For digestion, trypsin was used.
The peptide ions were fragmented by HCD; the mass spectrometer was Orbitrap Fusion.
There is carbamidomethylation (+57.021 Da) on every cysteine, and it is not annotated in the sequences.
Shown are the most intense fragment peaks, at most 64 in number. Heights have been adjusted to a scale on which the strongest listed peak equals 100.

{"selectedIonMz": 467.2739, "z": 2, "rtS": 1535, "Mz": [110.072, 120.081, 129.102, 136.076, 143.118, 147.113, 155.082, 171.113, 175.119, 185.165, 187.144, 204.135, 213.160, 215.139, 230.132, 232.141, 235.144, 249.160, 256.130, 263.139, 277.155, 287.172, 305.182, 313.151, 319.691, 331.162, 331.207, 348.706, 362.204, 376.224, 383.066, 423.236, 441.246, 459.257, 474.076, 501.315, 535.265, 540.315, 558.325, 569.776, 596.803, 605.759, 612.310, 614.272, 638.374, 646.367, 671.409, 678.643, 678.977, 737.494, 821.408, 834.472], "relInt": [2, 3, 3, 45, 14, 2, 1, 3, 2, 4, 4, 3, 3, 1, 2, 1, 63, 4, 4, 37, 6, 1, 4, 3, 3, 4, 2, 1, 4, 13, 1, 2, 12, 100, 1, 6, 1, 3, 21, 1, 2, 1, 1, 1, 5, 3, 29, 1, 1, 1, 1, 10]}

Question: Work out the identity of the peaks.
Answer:
y1: 147.113
y2: 204.135
y3: 305.182
y4: 362.204
y5: 459.257
y5²⁺: 230.132
y6: 558.325
y7: 671.409
y8: 834.472
b2: 263.139
b3: 376.224
y1-H2O: 129.102
y3-H2O: 287.172
y5-H2O: 441.246
y6-H2O: 540.315
a2: 235.144
PG internal: 155.082
LV-CO internal: 185.165
LV internal: 213.160
YL-CO internal: 249.160
PGT internal: 256.130
YL internal: 277.155
PGTG internal: 313.151
Y immonium: 136.076

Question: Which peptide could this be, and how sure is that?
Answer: VYLVPGTGK 0.99

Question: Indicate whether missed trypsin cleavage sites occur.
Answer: It has none.

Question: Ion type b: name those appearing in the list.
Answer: b2 and b3.

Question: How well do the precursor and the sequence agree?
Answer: The theoretical m/z is 467.2738, which gives an error of +0.1 ppm.